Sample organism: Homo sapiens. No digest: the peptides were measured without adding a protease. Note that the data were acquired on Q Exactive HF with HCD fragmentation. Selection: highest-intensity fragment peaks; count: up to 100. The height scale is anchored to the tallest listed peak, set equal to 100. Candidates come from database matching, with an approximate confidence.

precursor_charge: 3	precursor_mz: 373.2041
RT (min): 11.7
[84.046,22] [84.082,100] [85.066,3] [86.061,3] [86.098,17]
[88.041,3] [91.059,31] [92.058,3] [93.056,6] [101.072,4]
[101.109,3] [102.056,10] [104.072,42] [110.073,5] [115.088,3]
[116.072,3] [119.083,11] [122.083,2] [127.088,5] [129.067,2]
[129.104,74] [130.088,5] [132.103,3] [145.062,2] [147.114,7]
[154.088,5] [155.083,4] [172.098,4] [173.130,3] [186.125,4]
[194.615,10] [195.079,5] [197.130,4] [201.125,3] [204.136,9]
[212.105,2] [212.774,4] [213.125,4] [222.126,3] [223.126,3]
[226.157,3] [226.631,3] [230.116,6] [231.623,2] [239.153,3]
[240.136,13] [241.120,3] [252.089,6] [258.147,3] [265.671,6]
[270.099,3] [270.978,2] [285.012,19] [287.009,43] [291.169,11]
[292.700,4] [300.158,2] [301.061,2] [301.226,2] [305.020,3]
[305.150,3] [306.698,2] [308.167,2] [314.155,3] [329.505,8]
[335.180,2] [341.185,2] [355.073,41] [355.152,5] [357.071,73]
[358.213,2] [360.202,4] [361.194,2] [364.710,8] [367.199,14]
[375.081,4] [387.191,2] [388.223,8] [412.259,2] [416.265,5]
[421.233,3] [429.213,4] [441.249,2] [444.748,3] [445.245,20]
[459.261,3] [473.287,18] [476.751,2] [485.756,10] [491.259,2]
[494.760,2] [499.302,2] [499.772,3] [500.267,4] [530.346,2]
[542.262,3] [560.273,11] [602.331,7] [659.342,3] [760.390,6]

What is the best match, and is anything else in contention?
* TQKTVDGPSGK - 0.99

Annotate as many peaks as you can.
84.05 Q-NH3 immonium, 84.08 K-NH3 immonium, 88.04 D immonium, 101.07 Q immonium, 101.11 K immonium, 129.10 y1-H2O, 130.09 y1-NH3, 147.11 y1, 186.13 y2-H2O, 194.62 y4 2+, 204.14 y2, 212.11 b2-H2O, 223.13 y5 2+, 230.12 b2, 291.17 y3, 341.19 b3-NH3, 358.21 b3, 367.20 prec-H2O 3+, 388.22 y4, 441.25 b4-H2O, 444.75 y9 2+, 445.25 y5, 459.26 b4, 499.77 y10-H2O 2+, 500.27 y10-NH3 2+, 542.26 y6-H2O, 560.27 y6, 659.34 y7, 760.39 y8